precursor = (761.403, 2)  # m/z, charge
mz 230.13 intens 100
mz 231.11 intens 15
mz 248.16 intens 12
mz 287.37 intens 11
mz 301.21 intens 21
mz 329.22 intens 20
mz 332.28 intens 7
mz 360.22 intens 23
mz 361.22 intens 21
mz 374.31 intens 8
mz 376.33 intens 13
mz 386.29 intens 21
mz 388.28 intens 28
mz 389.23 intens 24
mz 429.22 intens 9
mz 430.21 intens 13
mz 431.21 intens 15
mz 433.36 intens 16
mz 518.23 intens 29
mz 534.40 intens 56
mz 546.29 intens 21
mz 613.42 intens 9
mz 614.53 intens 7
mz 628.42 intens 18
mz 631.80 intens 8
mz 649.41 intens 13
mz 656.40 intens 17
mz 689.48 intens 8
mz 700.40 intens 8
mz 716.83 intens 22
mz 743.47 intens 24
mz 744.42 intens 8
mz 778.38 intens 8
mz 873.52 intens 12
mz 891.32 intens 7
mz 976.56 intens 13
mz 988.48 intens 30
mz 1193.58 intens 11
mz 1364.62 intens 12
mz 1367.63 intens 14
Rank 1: [+229.1629]-VGC[+57.0215]PTEDTGK[+229.1629]
Probability: 0.99
Modifications: a TMT 6/10/11-plex tag on the N-terminus, carbamidomethylation on C3 and a TMT 6/10/11-plex tag on K10
Explained intensity: 39%
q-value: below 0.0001
Source protein: Bile salt-activated lipase (Cel, Q64285)
Organism: Mus musculus
Precursor neutral mass: 1520.791 Da
Annotated peaks:
ion	m/z
y1+	376.33
y2+	433.36
y3+	534.40
y4+	649.41
y5+	778.38
y7+	976.56
y9+	1193.58
b1+	329.22
b2+	386.29
b3+	546.29
b6+	873.52
b7+	988.48
a1+	301.21
a3+	518.23

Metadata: The sample is from Mus musculus. Protease for the digest: trypsin. Spectra were acquired on Orbitrap Eclipse. Low-resolution MS/MS; allow 0.5 m/z on fragment masses.